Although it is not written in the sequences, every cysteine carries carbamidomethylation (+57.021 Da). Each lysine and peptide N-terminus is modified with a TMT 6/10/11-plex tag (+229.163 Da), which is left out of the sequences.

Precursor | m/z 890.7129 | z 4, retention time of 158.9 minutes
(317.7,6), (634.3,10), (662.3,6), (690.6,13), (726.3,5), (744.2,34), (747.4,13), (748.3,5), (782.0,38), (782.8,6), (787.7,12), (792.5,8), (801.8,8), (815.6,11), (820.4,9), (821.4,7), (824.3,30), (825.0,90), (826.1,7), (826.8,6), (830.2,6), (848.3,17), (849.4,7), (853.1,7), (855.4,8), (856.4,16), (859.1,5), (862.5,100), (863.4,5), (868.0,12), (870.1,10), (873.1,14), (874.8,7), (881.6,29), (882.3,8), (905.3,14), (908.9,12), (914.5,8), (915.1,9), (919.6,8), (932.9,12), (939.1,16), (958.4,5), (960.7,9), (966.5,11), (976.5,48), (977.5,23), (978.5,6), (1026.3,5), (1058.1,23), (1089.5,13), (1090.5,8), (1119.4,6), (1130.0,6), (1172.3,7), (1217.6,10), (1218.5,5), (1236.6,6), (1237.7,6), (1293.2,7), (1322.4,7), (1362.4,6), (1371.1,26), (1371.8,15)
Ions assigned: b17+++ at 862.5, y9+ at 976.5, b15+++ at 782.0, b14+++ at 744.2, b16+++ at 824.3, y21++ at 1371.1, y9+ isotope at 977.5, y7+ at 848.3, y6+ at 747.4, y10+ at 1089.5, b4+ at 634.3, y11+ at 1217.6, b5+ at 820.4, y21+++ at 914.5, y10+ isotope at 1090.5, a5+ at 792.5, y8+ at 919.6, b15++ at 1172.3, y7+ isotope at 849.4, y20++ at 1322.4, b4++ at 317.7, b9++ at 662.3, y11+ isotope at 1218.5, y9-H2O+ at 958.4, y6+ isotope at 748.3, b10++ at 726.3
Best hit: GLPHWPQYDQKEEYLQIGATTQQSQR [0.99]
Elemental formula: C153[13C]8H245N41[15N]2O48 | Theoretical neutral mass: 3558.8261 Da | Cleavages seen: 12 of 25

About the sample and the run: The origin of the sample is Rattus norvegicus. The sample: strain: Han Wistar (RjHan:WI); time: 12 weeks on diet; diet: CDAA and CSAA animals mixed in one TMT plex. The proteins had been digested by trypsin. Precursors were fragmented using CID; instrument: Orbitrap Fusion Lumos. Fragments were measured at unit resolution, so match them within 0.5 m/z.